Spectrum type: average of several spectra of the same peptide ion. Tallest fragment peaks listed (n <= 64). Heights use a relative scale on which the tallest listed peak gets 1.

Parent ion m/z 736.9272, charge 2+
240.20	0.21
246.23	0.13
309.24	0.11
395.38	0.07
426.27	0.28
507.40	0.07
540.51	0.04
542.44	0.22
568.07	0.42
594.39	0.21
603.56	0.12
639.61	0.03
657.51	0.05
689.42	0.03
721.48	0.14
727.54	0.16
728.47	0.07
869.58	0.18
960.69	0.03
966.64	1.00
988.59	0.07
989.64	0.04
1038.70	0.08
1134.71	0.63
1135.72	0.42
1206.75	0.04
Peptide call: VAPAPAPAAADPVVVK (confidence 90%)
Modified residues: none
Calculated mass: 1471.8399 Da
Explained intensity: 80%
Backbone bonds with an ion: 6 of 15
Residues whose order the peaks leave open: V1-P3, P5-A6, A10-V14, V15-K16
Annotation:
246.23 → y2
727.54 → y7
869.58 → y9
966.64 → y10
1134.71 → y12
568.07 → y12++
603.56 → y13++
507.40 → b6
594.39 → y13-H2O++
657.51 → b8-H2O
240.20 → a3
426.27 → y4-H2O or y9-H2O++
1135.72 → y12 isotope

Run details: Species: Zea mays. Fragmented by HCD. Fragment m/z values are accurate only to about 0.5.